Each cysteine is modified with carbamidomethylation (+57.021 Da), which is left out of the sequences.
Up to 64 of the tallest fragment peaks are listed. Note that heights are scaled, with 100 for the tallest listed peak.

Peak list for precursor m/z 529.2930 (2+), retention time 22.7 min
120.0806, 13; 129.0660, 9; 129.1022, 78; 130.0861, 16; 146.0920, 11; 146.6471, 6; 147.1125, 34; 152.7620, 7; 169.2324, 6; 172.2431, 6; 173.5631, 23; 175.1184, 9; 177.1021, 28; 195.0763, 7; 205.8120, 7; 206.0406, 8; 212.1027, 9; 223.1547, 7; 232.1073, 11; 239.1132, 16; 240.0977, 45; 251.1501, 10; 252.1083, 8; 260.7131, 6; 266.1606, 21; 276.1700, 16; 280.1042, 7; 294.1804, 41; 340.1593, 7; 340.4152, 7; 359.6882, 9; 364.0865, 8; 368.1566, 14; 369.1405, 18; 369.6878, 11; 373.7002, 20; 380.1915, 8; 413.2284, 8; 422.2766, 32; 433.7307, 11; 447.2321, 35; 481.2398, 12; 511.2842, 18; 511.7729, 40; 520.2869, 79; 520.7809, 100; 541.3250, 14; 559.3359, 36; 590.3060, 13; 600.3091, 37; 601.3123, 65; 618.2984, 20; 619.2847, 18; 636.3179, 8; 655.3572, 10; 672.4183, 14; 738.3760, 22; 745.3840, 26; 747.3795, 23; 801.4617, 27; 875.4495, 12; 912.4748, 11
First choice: QQELHKFK - 99%
Modified residues: none; Molecular formula: C48H76N14O13; Precursor error: -0.2 ppm; Share of listed intensity explained: 62%; Bond coverage: 6 of 7; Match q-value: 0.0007; Order not shown by the fragments: none
Interpreted peaks:
120.0806, 13 Imm-F; 129.0660, 9 unknown; 129.1022, 78 y1-H2O; 130.0861, 16 y1-NH3; 146.0920, 11 unknown; 146.6471, 6 unknown; 147.1125, 34 y1; 152.7620, 7 unknown; 169.2324, 6 unknown; 172.2431, 6 unknown; 173.5631, 23 unknown; 175.1184, 9 unknown; 177.1021, 28 unknown; 195.0763, 7 unknown; 205.8120, 7 unknown; 206.0406, 8 unknown; 212.1027, 9 unknown; 223.1547, 7 internal LH-CO; 232.1073, 11 unknown; 239.1132, 16 b2-H2O; 240.0977, 45 b2-NH3; 251.1501, 10 internal LH; 252.1083, 8 unknown; 260.7131, 6 unknown; 266.1606, 21 internal HK; 276.1700, 16 y2-H2O; 280.1042, 7 unknown; 294.1804, 41 y2; 340.1593, 7 unknown; 340.4152, 7 unknown; 359.6882, 9 unknown; 364.0865, 8 unknown; 368.1566, 14 b3-H2O; 369.1405, 18 b3-NH3; 369.6878, 11 unknown; 373.7002, 20 b6-H2O^2+; 380.1915, 8 internal ELH; 413.2284, 8 internal HKF; 422.2766, 32 y3; 433.7307, 11 unknown; 447.2321, 35 b7-H2O^2+; 481.2398, 12 b4-H2O; 511.2842, 18 unknown; 511.7729, 40 unknown; 520.2869, 79 prec-H2O^2+; 520.7809, 100 prec-NH3^2+; 541.3250, 14 y4-H2O; 559.3359, 36 y4; 590.3060, 13 unknown; 600.3091, 37 unknown; 601.3123, 65 unknown; 618.2984, 20 b5-H2O; 619.2847, 18 b5-NH3; 636.3179, 8 unknown; 655.3572, 10 unknown; 672.4183, 14 y5; 738.3760, 22 unknown; 745.3840, 26 unknown; 747.3795, 23 b6-NH3; 801.4617, 27 y6; 875.4495, 12 unknown; 912.4748, 11 unknown

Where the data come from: Peptides were generated by digestion with trypsin. For these measurements the instrument was Orbitrap Fusion.